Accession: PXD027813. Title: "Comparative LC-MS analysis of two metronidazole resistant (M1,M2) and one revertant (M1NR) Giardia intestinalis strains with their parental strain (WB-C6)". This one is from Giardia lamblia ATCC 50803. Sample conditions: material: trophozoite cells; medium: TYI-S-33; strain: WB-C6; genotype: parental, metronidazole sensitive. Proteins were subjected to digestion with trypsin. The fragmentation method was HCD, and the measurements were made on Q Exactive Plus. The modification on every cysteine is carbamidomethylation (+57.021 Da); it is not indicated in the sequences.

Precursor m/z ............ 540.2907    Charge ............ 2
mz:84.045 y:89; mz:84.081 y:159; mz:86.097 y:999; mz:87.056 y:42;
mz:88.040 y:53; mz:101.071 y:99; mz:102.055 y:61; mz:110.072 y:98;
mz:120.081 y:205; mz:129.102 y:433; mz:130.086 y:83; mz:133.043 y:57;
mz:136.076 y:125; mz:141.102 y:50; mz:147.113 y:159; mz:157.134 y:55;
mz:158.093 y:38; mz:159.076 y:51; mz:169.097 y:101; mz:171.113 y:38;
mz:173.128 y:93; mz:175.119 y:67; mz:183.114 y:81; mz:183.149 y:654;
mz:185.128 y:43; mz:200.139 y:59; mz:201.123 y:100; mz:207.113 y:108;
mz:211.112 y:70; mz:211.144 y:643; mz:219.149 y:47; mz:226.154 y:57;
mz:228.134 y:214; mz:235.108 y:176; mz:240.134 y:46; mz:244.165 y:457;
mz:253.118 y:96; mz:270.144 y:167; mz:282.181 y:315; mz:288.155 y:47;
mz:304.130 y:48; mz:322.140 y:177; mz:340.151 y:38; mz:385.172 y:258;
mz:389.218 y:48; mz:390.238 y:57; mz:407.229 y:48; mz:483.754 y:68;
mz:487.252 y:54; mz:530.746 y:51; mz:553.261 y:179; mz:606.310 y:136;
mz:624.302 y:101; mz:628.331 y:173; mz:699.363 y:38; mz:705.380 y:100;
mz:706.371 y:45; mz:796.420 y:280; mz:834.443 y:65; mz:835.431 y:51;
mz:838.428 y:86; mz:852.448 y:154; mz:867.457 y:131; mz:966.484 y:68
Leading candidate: INFVTDKDK
P(correct): 0.99
Other possibilities: none close
Modified residues: none
Precursor error: +0.9 ppm
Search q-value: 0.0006
From protein: RNA helicase (GL50803_0010255, A8B6X3)
Protein positions: 358-366
Observed mass: 1078.567 Da
Termini: one end was not made by the enzyme
Order taken from the database: T5-D6, K7-D8
Matched peaks:
- y1, 147.113
- y3, 390.238
- y5, 606.310
- y6, 705.380
- y7, 852.448
- y8, 966.484
- y8^2+, 483.754
- b2, 228.134
- y1-H2O, 129.102
- y1-NH3, 130.086
- y4-H2O, 487.252
- y7-H2O, 834.443
- a2, 200.139
- K-NH3 immonium, 84.081
- L/I immonium, 86.097
- N immonium, 87.056
- D immonium, 88.040
- F immonium, 120.081